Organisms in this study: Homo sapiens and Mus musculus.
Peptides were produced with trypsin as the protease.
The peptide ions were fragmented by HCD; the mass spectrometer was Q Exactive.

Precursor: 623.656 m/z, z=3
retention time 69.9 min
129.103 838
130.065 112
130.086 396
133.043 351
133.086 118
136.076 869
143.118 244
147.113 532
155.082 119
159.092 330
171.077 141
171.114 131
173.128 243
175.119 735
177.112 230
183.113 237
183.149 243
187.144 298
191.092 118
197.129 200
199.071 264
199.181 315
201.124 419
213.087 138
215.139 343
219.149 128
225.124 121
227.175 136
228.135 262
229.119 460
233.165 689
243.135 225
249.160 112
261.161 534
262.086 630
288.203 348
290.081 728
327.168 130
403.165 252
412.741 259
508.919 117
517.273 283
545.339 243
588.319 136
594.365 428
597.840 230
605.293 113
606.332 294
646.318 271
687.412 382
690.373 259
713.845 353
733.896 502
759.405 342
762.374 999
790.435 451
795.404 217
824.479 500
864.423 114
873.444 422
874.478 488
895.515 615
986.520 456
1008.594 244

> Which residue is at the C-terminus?
Arginine (R).

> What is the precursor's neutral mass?
Evaluating 3 × (m/z − 1.00728) gives 1867.946 Da.

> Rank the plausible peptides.
* C[+57.0215]ELSGQWLAHAIQTVR: 0.99

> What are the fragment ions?
175.119 = y1; 687.412 = y6; 824.479 = y7; 412.741 = y7²⁺; 895.515 = y8; 1008.594 = y9; 597.840 = y10²⁺; 690.373 = y12²⁺; 733.896 = y13²⁺; 790.435 = y14²⁺; 290.081 = b2; 403.165 = b3; 133.043 = a1; 262.086 = a2; 159.092 = imm(W)